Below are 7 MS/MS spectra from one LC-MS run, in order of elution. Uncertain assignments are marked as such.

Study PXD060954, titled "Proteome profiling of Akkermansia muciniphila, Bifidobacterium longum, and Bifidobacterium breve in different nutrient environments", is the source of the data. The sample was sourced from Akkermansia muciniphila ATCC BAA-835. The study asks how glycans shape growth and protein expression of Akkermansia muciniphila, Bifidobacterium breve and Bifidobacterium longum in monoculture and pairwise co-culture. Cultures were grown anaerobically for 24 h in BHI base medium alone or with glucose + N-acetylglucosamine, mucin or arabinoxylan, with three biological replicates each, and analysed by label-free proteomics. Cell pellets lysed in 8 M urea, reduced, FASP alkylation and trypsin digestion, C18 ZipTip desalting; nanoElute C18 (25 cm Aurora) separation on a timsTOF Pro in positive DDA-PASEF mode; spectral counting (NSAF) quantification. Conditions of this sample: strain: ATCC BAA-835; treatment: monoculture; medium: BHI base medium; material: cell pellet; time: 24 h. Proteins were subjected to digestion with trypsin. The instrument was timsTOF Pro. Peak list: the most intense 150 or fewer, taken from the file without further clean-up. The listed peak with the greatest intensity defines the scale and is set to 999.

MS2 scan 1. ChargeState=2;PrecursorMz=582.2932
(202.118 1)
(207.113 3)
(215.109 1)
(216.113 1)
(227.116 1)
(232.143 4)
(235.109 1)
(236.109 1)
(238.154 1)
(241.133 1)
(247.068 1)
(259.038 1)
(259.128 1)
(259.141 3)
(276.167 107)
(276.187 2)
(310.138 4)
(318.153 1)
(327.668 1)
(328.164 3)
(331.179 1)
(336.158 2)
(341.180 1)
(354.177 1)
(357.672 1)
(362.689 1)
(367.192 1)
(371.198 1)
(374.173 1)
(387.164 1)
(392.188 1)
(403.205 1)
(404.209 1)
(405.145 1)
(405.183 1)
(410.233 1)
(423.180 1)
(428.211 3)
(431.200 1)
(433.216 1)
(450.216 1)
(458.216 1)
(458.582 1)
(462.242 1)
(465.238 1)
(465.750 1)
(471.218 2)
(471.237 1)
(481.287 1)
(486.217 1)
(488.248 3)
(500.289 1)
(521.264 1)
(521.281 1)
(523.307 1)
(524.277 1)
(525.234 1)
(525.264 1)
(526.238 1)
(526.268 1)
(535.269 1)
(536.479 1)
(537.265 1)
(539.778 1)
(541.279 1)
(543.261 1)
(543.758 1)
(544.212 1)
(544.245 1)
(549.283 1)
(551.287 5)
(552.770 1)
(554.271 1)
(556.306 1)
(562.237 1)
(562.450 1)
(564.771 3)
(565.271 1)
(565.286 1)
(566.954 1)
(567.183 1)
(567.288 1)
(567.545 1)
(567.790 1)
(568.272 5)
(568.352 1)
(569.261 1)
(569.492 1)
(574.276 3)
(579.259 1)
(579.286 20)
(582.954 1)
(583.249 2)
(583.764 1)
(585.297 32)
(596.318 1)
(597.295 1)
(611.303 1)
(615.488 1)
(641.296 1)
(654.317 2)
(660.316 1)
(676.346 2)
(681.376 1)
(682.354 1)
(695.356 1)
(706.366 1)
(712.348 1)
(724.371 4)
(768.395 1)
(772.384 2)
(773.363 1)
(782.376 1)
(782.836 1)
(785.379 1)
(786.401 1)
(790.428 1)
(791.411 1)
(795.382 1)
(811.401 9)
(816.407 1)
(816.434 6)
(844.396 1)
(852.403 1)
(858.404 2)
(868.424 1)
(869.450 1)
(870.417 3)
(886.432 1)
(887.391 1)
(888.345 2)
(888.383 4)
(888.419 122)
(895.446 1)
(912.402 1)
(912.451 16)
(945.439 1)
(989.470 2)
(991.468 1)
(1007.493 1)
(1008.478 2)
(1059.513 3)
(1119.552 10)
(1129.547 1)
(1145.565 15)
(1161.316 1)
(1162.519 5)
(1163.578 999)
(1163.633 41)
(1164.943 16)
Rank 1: SFTSRPPDTR - 0.60
Ions assigned: 1163.578: prec, 888.419: b8, 276.167: y2, 585.297: y5, 579.286: b5, 912.451: y8-NH3, 811.401: y7-NH3, 568.272: y5-NH3, 724.371: y6-NH3, 310.138: internal PPD, 207.113: a2, 488.248: y4, 259.141: y2-NH3, 870.417: b8-H2O, 1059.513: y9-NH3, 471.218: y4-NH3, 676.346: b6, 989.470: b9, 336.158: b3, 465.238: y8 2+, 567.288: y5-H2O, 371.198: y6 2+, 235.109: b2, 374.173: y3-NH3, 362.689: y6-NH3 2+, 405.183: b4-H2O, 423.180: b4

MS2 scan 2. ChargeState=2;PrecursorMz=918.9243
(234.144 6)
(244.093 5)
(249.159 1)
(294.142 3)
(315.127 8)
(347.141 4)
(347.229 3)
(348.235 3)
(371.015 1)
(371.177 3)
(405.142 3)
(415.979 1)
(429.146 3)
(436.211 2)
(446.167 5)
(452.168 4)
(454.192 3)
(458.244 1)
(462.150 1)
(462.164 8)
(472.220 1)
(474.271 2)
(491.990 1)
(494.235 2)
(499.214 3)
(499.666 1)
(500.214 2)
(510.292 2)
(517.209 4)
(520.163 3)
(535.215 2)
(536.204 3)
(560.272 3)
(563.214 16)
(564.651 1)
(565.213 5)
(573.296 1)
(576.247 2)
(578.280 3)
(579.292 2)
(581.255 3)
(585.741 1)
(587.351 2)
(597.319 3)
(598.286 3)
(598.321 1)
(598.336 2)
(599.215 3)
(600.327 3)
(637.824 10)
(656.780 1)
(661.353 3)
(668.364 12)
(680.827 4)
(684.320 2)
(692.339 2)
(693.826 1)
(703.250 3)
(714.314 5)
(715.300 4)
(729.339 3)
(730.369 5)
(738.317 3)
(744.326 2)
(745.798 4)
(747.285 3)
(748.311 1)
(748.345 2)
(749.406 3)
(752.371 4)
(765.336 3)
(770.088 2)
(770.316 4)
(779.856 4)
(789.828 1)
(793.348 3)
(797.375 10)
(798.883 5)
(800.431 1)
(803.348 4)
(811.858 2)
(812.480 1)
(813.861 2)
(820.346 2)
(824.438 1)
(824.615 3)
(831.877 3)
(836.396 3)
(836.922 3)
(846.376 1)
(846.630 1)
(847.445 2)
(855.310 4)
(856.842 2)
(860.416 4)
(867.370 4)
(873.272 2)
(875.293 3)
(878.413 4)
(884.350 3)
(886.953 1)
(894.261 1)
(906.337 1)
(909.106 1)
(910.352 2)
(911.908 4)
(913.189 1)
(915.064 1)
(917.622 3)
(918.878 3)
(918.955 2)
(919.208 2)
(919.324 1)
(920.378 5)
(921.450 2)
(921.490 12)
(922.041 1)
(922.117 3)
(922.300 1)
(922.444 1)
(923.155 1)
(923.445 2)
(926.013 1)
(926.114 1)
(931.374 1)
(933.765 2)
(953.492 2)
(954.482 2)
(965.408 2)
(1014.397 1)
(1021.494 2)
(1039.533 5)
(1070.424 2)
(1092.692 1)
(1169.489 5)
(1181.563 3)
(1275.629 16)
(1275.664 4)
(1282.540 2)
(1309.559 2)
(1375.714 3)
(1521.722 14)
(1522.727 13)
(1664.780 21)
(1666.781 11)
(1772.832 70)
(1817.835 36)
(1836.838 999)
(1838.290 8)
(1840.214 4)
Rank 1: GDAAM(+15.99)TPSHEGVASYLSK - 0.60
Ions assigned: 1836.838: prec, 1664.780: y16, 563.214: b6, 668.364: y6, 637.824: y12 2+, 797.375: y15 2+, 462.164: b5, 315.127: b4, 234.144: y2, 244.093: b3, 1169.489: b12, 747.285: b8, 793.348: b16-H2O 2+, 347.229: y3, 884.350: b9, 749.406: y7-H2O, 597.319: y5, 499.214: b6-CH4SO, 1070.424: b11, 510.292: y4, 535.215: a6, 576.247: b12-H2O 2+, 953.492: y9, 1309.559: b14-H2O, 598.321: y5 13C, 824.438: y8

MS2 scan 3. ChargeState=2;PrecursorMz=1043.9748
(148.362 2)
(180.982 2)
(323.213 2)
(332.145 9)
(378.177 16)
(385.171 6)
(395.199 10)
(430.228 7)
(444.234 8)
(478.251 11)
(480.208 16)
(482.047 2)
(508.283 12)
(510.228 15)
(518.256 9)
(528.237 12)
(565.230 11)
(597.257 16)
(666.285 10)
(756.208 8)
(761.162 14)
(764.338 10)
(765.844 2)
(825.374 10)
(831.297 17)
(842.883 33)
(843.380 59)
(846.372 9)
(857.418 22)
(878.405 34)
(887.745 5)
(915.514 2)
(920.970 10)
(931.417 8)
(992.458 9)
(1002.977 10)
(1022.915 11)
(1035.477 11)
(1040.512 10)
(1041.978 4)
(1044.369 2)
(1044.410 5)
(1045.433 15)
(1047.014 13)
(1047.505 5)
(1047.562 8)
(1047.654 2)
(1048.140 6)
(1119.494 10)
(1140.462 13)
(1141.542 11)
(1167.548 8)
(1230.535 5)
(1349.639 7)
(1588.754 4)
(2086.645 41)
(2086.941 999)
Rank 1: TETAPGGSQTHYAYDLYGR - 0.90
PTMs: none | Calculated monoisotopic mass: 2085.9392 Da | Bond coverage: 6 of 18 | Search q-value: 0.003
Ions assigned: 2086.941: prec, 843.380: y15 2+ 13C, 878.405: y16 2+, 842.883: y15 2+, 857.418: y7, 378.177: y3-NH3, 508.283: y4, 1035.477: prec-NH3 2+, 395.199: y3, 332.145: b3, 385.171: b4-H2O, 1230.535: b12, 765.844: y13 2+

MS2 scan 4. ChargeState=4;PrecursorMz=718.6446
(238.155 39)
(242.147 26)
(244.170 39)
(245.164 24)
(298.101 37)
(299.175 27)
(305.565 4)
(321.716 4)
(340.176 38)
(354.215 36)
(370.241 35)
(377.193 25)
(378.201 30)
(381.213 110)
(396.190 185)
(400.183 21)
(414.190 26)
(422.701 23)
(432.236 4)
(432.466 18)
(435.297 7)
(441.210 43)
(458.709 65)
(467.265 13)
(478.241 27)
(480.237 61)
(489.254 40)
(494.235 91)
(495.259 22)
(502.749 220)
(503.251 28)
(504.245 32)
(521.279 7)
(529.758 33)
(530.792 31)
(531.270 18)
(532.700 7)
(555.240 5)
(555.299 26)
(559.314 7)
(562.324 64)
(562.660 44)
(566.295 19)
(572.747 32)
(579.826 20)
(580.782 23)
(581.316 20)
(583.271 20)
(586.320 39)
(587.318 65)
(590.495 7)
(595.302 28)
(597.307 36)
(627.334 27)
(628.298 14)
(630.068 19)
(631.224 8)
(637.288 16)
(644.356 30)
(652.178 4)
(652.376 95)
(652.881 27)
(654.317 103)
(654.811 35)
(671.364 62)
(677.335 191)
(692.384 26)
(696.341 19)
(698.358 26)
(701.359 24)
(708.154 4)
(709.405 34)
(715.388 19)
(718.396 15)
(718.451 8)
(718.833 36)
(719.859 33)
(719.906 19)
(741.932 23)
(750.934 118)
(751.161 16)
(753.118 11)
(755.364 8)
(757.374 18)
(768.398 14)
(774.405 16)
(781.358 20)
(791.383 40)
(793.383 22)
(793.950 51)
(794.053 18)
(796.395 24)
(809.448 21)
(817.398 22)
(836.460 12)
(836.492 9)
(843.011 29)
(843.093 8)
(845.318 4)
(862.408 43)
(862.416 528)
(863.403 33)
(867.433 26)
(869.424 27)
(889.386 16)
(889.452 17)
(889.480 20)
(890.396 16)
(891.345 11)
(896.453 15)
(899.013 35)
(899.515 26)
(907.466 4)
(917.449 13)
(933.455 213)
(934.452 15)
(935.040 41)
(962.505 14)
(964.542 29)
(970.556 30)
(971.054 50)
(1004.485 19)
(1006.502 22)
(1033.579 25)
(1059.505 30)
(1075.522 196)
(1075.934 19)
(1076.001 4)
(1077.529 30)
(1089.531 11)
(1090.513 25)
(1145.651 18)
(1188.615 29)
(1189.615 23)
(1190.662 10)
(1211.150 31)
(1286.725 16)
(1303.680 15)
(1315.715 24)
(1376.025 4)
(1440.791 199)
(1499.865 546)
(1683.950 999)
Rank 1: HAPATAQNAAAAIPSPVPATRPAQAPAVPK - 0.90
PTMs: none | Calculated monoisotopic mass: 2870.5515 Da | Bond coverage: 13 of 29 | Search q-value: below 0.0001 | From protein: Serine/threonine protein kinase (Amuc_0196, B2UM91) | Position in protein: 347-376
Ions assigned: 1683.950: y17, 1499.865: y15, 862.416: b9, 502.749: b11 2+, 933.455: b10, 1075.522: b12, 677.335: b7, 396.190: b8 2+, 381.213: internal PSPV, 652.376: y13 2+, 494.235: b11-NH3 2+, 458.709: b10-NH3 2+, 793.950: y16 2+, 791.383: b8, 244.170: y2, 899.013: y18 2+, 529.758: b12-NH3 2+, 1188.615: b13, 503.251: b11 2+ 13C, 478.241: b5, 652.881: y13 2+ 13C, 899.515: y18 2+ 13C, 377.193: b4, 422.701: b9-H2O 2+, 741.932: y15-NH3 2+, 1189.615: b13 13C, 1004.485: b11, 531.270: b6-H2O, 1286.725: y13-NH3, 934.452: b10 13C

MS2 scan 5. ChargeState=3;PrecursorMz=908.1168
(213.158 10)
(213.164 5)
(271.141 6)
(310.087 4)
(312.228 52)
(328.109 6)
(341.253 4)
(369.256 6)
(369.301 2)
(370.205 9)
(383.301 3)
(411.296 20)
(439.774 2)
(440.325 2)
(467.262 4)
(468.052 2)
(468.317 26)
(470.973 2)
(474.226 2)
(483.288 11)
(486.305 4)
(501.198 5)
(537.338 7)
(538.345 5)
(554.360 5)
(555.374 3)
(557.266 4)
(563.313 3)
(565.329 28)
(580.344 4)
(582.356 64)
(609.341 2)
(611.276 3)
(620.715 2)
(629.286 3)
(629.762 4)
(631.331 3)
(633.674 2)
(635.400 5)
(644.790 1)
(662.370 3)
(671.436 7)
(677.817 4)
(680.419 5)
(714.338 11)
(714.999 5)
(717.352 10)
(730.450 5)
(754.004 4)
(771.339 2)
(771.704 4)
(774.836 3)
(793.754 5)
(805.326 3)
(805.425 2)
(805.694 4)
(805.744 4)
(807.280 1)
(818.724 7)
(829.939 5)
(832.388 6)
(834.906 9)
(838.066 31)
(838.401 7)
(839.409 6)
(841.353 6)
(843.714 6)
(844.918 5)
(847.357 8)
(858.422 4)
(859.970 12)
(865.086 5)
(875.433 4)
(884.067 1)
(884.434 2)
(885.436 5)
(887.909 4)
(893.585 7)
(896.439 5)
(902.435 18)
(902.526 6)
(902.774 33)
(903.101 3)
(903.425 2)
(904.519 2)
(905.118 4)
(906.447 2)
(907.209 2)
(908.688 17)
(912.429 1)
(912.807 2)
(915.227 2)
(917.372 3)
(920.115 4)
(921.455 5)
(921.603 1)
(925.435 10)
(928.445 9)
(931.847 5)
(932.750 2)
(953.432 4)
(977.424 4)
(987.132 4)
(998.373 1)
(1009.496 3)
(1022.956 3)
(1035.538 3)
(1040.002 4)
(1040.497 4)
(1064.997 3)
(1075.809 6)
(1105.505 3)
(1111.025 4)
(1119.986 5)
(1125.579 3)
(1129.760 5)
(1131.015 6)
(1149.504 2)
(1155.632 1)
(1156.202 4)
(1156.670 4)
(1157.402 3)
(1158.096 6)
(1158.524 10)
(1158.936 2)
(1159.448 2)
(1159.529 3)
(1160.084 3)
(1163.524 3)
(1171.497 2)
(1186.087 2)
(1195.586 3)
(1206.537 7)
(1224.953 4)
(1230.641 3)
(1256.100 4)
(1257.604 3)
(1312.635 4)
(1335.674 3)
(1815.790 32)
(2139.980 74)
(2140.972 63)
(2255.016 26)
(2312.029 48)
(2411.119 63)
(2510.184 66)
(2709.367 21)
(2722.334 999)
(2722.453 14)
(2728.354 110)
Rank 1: VLVVGNPC(+57.02)NTNALIAM(+15.99)HNASGVPSDR - 0.60
Ions assigned: 2722.334: prec, 2510.184: y24, 582.356: b6, 2411.119: y23, 312.228: b3, 2312.029: y22, 565.329: b6-NH3, 468.317: b5, 2255.016: y21, 411.296: b4, 902.435: y9, 213.158: b2, 717.352: y7, 834.906: y16 2+, 370.205: internal VVGN, 271.141: internal VGN, 885.436: y17 2+, 1335.674: b13-NH3, 629.286: y12 2+, 383.301: a4, 884.434: y9-H2O, 440.325: a5, 474.226: y4

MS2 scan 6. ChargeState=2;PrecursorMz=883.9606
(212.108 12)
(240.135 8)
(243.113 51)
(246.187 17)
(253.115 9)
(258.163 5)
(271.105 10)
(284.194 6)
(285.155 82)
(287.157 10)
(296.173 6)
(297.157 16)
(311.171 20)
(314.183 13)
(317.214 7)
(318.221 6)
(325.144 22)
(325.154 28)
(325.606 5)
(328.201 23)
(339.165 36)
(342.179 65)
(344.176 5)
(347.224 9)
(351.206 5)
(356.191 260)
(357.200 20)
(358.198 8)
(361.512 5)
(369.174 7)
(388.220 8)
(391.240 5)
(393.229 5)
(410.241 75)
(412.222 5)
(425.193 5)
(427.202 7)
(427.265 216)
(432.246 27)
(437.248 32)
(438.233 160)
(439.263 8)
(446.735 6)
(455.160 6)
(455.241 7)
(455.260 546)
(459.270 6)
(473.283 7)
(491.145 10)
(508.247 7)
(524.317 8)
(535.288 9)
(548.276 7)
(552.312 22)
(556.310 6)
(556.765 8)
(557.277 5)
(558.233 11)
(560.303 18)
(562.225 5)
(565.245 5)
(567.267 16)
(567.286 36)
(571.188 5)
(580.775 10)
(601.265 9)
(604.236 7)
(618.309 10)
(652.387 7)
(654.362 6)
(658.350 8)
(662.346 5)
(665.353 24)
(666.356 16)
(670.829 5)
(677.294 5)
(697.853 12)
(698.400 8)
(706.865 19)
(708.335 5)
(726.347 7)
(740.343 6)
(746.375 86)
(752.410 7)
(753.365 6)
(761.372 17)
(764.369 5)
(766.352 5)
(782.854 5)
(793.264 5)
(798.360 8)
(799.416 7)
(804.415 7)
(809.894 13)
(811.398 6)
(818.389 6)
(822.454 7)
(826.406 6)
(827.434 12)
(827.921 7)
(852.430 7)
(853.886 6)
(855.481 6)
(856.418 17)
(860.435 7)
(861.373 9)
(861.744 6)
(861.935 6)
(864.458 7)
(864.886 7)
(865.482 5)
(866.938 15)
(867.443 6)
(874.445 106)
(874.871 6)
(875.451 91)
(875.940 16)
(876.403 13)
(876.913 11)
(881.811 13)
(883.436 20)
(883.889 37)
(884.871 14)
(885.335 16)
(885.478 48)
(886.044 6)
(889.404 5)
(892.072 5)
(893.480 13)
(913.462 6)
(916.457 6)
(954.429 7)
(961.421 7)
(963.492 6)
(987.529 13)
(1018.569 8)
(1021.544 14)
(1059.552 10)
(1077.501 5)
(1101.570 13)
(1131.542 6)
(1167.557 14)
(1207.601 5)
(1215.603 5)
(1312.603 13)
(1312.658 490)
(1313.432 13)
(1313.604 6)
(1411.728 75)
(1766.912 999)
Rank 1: LGNAVPNNLQWQDAVK - 0.99
PTMs: none | Calculated monoisotopic mass: 1765.9111 Da | Bond coverage: 11 of 15 | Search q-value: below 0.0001 | From protein: Glycoside hydrolase family 2 sugar binding (Amuc_0539, B2UP07) | Position in protein: 377-392
Ions assigned: 1766.912: prec, 455.260: b5, 1312.658: y11, 356.191: b4, 427.265: a5, 438.233: b5-NH3, 874.445: y7, 875.451: y7 13C, 746.375: y6, 285.155: b3, 1411.728: y12, 342.179: internal NNL, 567.286: internal PNNLQ, 339.165: b4-NH3, 437.248: b5-H2O, 432.246: y4, 552.312: b6, 311.171: internal VPN, 560.303: y5, 856.418: y7-H2O, 1021.544: b10, 893.480: b9, 987.529: y8, 1101.570: y9, 697.853: y12-NH3 2+, 535.288: b6-NH3, 524.317: a6, 317.214: y3, 753.365: internal PNNLQW, 865.482: a9, 1207.601: b11, 1215.603: y10

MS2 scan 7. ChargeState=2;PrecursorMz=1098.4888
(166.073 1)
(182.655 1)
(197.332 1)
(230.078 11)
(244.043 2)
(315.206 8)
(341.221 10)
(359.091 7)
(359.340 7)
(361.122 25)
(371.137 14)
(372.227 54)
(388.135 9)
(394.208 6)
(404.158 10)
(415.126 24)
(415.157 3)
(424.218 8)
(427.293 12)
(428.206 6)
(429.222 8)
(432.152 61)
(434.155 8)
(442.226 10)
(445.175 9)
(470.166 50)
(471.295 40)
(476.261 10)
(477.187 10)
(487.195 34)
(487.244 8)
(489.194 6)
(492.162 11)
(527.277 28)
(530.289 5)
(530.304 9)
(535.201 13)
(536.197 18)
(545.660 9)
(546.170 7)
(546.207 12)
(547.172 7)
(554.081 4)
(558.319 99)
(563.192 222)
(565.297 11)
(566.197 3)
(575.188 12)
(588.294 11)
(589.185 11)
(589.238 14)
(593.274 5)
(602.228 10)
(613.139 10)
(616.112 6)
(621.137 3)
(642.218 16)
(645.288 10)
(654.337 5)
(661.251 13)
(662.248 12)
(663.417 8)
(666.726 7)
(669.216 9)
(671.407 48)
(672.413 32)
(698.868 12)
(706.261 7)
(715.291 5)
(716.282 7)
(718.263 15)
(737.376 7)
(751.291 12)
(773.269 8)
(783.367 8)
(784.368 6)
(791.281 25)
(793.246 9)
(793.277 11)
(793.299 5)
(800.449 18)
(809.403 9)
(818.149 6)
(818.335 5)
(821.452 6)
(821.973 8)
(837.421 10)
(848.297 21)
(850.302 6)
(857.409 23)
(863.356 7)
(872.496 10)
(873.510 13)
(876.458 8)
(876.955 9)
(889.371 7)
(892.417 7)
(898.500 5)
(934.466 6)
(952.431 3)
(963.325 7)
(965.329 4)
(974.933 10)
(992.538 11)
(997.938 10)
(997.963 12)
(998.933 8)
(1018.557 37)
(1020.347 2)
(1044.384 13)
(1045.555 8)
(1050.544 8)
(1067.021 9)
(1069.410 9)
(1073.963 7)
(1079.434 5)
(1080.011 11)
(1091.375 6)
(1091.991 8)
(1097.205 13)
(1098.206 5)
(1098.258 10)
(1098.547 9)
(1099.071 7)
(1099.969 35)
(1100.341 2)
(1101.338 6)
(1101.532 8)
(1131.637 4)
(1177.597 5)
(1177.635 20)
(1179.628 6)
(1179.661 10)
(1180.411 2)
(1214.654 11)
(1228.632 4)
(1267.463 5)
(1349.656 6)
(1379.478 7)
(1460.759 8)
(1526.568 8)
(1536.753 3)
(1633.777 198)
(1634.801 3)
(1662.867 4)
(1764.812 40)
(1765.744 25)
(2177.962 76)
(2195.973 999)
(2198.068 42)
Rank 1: AMDNMPMGDGSAFAEISVGPAK - 0.90
PTMs: none | Calculated monoisotopic mass: 2194.9697 Da | Bond coverage: 14 of 21 | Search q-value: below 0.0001 | From protein: Ancillary SecYEG translocon subunit/Cell division coordinator CpoB TPR domain-containing protein (Amuc_1056, B2UQZ7) | Position in protein: 9-30
Ions assigned: 2195.973: prec, 563.192: b5, 1633.777: y17, 558.319: y6, 432.152: b4, 372.227: y4, 671.407: y7, 471.295: y5, 1764.812: y18, 1018.557: y10, 672.413: y7 13C, 791.281: b7, 415.126: b4-NH3, 848.297: b8, 800.449: y8, 535.201: a5, 404.158: a4, 315.206: y3, 773.269: b7-H2O, 546.170: b5-NH3, 1379.478: b14-NH3, 963.325: b9, 1536.753: y16, 1020.347: b10